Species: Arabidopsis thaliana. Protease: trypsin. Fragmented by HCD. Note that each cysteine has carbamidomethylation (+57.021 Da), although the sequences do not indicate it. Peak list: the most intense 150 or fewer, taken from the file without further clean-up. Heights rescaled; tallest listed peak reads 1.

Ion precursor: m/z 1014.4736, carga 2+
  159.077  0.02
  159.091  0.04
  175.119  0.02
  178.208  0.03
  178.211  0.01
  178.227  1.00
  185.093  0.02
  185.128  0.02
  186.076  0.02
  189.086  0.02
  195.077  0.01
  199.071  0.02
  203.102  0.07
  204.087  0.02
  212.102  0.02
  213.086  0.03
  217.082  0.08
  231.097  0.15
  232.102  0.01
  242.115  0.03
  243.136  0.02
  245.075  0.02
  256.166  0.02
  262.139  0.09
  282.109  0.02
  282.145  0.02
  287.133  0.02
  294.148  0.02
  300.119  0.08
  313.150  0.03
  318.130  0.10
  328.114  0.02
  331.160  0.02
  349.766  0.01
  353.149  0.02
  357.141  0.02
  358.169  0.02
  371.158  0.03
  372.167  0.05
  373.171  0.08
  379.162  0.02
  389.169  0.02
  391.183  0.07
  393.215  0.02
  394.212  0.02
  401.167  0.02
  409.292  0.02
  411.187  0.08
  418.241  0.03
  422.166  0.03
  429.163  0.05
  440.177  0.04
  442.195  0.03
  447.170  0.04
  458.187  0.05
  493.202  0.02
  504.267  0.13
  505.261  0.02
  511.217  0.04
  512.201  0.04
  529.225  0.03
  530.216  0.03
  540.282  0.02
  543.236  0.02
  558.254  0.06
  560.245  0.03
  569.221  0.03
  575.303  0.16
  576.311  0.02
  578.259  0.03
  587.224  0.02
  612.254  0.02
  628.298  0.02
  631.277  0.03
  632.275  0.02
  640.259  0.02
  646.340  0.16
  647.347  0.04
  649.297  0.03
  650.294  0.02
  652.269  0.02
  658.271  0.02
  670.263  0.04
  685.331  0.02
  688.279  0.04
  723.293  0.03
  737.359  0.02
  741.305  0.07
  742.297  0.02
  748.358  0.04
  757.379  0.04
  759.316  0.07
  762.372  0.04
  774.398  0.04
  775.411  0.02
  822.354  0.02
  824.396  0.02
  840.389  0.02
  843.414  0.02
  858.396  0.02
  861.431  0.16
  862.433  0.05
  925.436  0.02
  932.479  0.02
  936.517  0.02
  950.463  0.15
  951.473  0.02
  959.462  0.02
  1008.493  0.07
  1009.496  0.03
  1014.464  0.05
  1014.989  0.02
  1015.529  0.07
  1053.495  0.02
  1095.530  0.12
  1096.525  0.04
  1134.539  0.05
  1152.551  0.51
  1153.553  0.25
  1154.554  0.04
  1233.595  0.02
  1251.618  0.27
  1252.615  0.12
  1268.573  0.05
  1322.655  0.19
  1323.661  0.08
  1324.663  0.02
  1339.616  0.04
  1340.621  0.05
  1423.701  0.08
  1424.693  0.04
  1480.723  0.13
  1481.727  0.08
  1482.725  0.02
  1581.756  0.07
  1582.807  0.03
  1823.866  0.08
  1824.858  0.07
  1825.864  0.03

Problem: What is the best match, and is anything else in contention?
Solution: TESETGTAVGSFSQAALEDK (99%)

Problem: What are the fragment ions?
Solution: 159.077 -> internal-TG | 185.128 -> internal-AL | 189.086 -> internal-ES-CO | 199.071 -> internal-ES-H2O | 203.102 -> a2 | 213.086 -> b2-H2O | 217.082 -> internal-ES | 231.097 -> b2 | 232.102 -> b2 isotope | 243.136 -> internal-LE | 245.075 -> internal-ED | 256.166 -> internal-AAL | 262.139 -> y2 | 287.133 -> internal-SQA | 300.119 -> b3-H2O | 318.130 -> b3 | 331.160 -> internal-TGTA | 358.169 -> internal-SQAA | 373.171 -> y3-H2O | 379.162 -> internal-GSFS | 389.169 -> internal-ETGT | 391.183 -> y3 | 429.163 -> b4-H2O | 447.170 -> b4 | 504.267 -> y4 | 575.303 -> y5 | 576.311 -> y5 isotope | 587.224 -> b6-H2O | 646.340 -> y6 | 647.347 -> y6 isotope | 688.279 -> b7-H2O | 757.379 -> y7-NH3 | 759.316 -> b8-H2O | 774.398 -> y7 | 843.414 -> y8-H2O | 861.431 -> y8 | 862.433 -> y8 isotope | 1008.493 -> y9 | 1009.496 -> y9 isotope | 1095.530 -> y10 | 1096.525 -> y10 isotope | 1134.539 -> y11-H2O | 1152.551 -> y11 | 1153.553 -> y11 isotope | 1154.554 -> y11 2nd isotope | 1251.618 -> y12 | 1252.615 -> y12 isotope | 1322.655 -> y13 | 1323.661 -> y13 isotope | 1324.663 -> y13 2nd isotope | 1423.701 -> y14 | 1424.693 -> y14 isotope | 1480.723 -> y15 | 1481.727 -> y15 isotope | 1482.725 -> y15 2nd isotope

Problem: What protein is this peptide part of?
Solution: Emb|CAB41546.1| (Q9FKR4), residues 241 to 260 (shared; other genes: 4).

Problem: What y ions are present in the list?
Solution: y2, y3, y4, y5, y6, y7, y8, y9, y10, y11, y12, y13, y14 and y15.

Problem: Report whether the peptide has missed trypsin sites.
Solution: No site was missed.